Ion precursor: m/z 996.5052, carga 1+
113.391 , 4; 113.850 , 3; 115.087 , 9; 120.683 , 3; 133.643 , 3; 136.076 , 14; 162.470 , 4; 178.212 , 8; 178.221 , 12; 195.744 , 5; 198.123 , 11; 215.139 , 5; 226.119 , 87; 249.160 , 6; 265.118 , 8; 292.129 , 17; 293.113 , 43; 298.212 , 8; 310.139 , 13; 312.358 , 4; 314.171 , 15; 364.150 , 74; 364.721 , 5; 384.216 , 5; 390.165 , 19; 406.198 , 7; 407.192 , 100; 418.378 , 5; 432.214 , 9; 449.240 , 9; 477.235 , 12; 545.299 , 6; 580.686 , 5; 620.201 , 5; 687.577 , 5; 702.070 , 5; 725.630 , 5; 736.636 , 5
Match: YEALLPQY (very strong, 99%)
Molecular formula: C48H69N9O14 | Monoisotopic mass: 995.4964 Da | Matched intensity: 73% | Bonds covered: 5 of 7 | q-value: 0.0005 | Species: Homo sapiens
Peak assignments: 136.076 Y immonium | 198.123 internal PQ-28 | 226.119 internal PQ | 265.118 a(2) | 292.129 y(2)-18 | 293.113 b(2) | 298.212 internal ALL | 310.139 y(2) | 314.171 internal EAL | 364.150 b(3) | 407.192 y(3) | 449.240 a(4) | 477.235 b(4)

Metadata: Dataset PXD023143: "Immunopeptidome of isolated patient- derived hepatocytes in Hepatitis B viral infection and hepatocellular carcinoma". Sample species: Homo sapiens. There was no protease digestion in this experiment. Instrument: Orbitrap Fusion Lumos (fragmentation by HCD).